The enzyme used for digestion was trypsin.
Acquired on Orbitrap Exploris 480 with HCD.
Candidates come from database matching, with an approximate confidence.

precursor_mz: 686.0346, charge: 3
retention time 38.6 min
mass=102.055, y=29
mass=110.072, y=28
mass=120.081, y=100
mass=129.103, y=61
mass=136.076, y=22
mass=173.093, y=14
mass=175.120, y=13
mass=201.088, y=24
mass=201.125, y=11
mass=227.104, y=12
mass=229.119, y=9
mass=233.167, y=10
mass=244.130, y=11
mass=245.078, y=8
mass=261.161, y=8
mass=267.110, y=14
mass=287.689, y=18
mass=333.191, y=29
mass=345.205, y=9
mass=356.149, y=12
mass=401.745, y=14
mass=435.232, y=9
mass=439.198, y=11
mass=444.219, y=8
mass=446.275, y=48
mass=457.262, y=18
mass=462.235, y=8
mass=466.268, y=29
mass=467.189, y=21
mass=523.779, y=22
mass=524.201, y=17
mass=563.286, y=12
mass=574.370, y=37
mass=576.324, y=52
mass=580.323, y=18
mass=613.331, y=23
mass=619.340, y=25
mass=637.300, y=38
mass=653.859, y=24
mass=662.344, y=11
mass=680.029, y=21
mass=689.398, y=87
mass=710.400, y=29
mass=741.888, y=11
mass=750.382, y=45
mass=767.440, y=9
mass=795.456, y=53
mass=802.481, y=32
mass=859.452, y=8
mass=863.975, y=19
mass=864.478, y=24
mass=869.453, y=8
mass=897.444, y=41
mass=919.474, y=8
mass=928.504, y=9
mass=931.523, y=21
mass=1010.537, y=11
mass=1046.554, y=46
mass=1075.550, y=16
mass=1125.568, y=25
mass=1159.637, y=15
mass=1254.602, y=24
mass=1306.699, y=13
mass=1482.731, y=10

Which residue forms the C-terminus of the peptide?
Arginine (R)

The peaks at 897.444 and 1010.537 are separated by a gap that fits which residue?
Between the peaks lies a gap of 113.093, matching leucine or isoleucine (L/I), for which the residue mass is 113.084.

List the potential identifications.
AEEHGIIFLDEIDKIASR
Probability: 0.99

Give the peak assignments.
120.08,F immonium
689.40,y6
795.46,y14 2+
576.32,y15 3+
446.28,y4
1046.55,y9
750.38,b7
897.44,b8
637.30,b6
574.37,y5
802.48,y7
102.06,E immonium
333.19,y3
710.40,y12 2+
466.27,y8 2+
110.07,H immonium
619.34,y16 3+
1125.57,b10
653.86,y11 2+
864.48,y15 2+ iso1
1254.60,b11
201.09,b2
523.78,y9 2+
931.52,y8
680.03,p-H2O 3+
467.19,b4
863.98,y15 2+
457.26,y8-H2O 2+
287.69,y5 2+
580.32,y10 2+
1159.64,y10
173.09,a2
401.75,y7 2+
267.11,EH internal
1306.70,y11
175.12,y1
563.29,b10 2+
201.13,LD-CO internal
1010.54,b9
244.13,DK internal
439.20,a4
1482.73,b13
233.17,IF-CO internal
345.21,y6 2+
928.50,y16 2+
229.12,LD internal
261.16,IF internal
869.45,a8
245.08,DE internal